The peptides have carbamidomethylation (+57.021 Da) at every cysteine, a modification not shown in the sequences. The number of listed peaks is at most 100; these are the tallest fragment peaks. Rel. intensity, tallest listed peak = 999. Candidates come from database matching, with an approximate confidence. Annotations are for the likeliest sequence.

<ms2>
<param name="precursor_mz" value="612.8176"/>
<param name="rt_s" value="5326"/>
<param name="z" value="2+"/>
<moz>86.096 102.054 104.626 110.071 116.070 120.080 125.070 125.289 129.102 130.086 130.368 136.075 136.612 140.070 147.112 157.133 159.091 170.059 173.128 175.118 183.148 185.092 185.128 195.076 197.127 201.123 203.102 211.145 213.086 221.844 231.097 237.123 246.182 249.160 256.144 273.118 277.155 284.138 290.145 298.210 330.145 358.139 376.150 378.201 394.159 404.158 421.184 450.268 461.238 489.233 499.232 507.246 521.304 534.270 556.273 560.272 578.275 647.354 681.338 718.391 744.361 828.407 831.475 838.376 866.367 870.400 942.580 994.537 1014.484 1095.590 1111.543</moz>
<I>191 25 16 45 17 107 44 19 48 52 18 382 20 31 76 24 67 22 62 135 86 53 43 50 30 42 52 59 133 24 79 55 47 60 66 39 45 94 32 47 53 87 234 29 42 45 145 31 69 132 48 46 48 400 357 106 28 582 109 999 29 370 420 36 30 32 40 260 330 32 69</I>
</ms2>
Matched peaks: 86.096 = imm L/I, 120.080 = imm F, 129.102 = y1-H2O+, 130.086 = y1-NH3+, 147.112 = y1+, 159.091 = imm W, 183.148 = a2+, 211.145 = b2+, 246.182 = y2+, 450.268 = y4+, 499.232 = y8-NH3++, 521.304 = y5+, 556.273 = y9++, 681.338 = y6+, 828.407 = y7+, 1014.484 = y8+, 1111.543 = y9+
Best candidate: LPWFCAGFVK, 0.99
Mods: only the fixed ones | Calculated monoisotopic mass: 1223.6161 Da | Explained intensity: 27% | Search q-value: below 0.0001 | Source protein: Glycerophosphodiester phosphodiesterase family protein (TGME49_256090, S8F6R9) | Observed mass: 1223.621 Da

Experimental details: Derived from Toxoplasma gondii ME49. Conditions of this sample: strain: ME49; extract: in-gel tryptic digest. The protein sample was treated with trypsin for digestion. Instrument used: Orbitrap Eclipse.